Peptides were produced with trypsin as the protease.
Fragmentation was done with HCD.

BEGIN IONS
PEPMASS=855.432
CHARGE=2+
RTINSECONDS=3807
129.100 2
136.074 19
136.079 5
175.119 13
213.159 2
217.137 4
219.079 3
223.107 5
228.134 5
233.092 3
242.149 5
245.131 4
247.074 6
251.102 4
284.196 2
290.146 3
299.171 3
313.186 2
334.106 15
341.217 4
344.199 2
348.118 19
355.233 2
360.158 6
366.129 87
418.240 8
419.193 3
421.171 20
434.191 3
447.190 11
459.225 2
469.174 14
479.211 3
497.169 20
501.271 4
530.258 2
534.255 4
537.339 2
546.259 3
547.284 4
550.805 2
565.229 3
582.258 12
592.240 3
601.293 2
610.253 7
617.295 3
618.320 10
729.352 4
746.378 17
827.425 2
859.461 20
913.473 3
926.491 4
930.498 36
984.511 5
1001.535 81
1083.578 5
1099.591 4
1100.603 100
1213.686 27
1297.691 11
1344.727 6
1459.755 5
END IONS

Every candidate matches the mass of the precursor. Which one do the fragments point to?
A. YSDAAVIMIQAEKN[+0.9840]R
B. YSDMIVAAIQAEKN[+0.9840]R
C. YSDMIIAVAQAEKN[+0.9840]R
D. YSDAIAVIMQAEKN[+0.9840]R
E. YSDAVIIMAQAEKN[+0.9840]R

Selected: B, YSDMIVAAIQAEKN[+0.9840]R. Matched b and y fragment ions: 11 for A, 19 for B, 15 for C, 10 for D and 10 for E.

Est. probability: 99%
Fragment matches:
| m/z | ion |
|---|---|
| 136.07 | imm Y |
| 175.12 | y_1 |
| 213.16 | int IV |
| 217.14 | int MI-CO |
| 219.08 | int DM-CO |
| 223.11 | a_2 |
| 233.09 | b_2-H2O |
| 242.15 | int IQ |
| 245.13 | int MI |
| 247.07 | int DM |
| 251.10 | b_2 |
| 284.20 | int IVA |
| 290.15 | y_2 |
| 313.19 | int AIQ |
| 334.11 | int SDM |
| 344.20 | int MIV |
| 348.12 | b_3-H2O |
| 355.23 | int IVAA |
| 360.16 | int DMI |
| 366.13 | b_3 |
| 418.24 | y_3 |
| 447.19 | int SDMI |
| 459.23 | int DMIV |
| 469.17 | a_4 |
| 497.17 | b_4 |
| 501.27 | y_9^2 |
| 530.26 | y_4-NH3 |
| 547.28 | y_4 |
| 550.81 | y_10^2 |
| 582.26 | a_5 |
| 592.24 | b_5-H2O |
| 601.29 | y_5-NH3 |
| 610.25 | b_5 |
| 618.32 | y_5 |
| 729.35 | y_6-NH3 |
| 746.38 | y_6 |
| 859.46 | y_7 |
| 913.47 | y_8-NH3 |
| 930.50 | y_8 |
| 984.51 | y_9-NH3 |
| 1001.54 | y_9 |
| 1083.58 | y_10-NH3 |
| 1100.60 | y_10 |
| 1213.69 | y_11 |
| 1344.73 | y_12 |
| 1459.76 | y_13 |